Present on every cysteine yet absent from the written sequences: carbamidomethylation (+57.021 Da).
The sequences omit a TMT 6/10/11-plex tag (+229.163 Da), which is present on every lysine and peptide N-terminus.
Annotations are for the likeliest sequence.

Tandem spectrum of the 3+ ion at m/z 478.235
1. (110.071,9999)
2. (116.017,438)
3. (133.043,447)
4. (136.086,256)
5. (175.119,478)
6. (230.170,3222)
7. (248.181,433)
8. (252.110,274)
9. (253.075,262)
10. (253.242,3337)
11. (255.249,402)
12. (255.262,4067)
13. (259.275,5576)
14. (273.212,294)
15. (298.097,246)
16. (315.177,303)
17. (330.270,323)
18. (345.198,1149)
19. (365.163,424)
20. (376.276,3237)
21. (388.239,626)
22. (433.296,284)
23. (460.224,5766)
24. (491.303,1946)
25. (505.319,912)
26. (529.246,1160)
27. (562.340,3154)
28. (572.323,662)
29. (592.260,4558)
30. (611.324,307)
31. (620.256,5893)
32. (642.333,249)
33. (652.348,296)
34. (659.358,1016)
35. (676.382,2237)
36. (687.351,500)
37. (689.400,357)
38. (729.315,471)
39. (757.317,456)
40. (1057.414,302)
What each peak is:
m/z 376.276: y1
m/z 491.303: y2
m/z 562.340: y3
m/z 676.382: y4
m/z 345.198: b1
m/z 460.224: b2
m/z 620.256: b3
m/z 757.317: b4
m/z 1057.414: b7
m/z 659.358: y4-NH3
m/z 592.260: a3
m/z 729.315: a4
m/z 252.110: internal HN
m/z 298.097: internal CH
m/z 110.071: imm H
m/z 133.043: imm C(cam)
m/z 230.170: tag ion
Sequence: DDCHNADK, probability 99%
Modified residues: only the fixed ones
Calculated mass: 1431.6818 Da
Matched intensity: 67%
Bond coverage: 7 of 7
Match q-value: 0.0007
Protein: Uncharacterized protein (MGAL_10B061575, A0A8B6EA84)
Location: 20-27
Organism: Mytilus galloprovincialis
Residues whose order the peaks leave open: none

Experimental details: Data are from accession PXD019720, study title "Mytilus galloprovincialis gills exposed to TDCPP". Source organism: Mytilus galloprovincialis. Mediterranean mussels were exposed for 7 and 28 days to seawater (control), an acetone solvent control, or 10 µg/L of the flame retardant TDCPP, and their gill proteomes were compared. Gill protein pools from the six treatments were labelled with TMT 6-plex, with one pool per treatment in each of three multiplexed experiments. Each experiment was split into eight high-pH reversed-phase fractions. Sample conditions: run type: fraction series; material: gills; mixed conditions: control, solvent control (acetone) and TDCPP 10 µg/L at 7 and 28 days; extract: high pH reversed-phase peptide fraction; fraction: fraction 1. Enzyme: trypsin. Note that the instrument was LTQ Orbitrap Elite.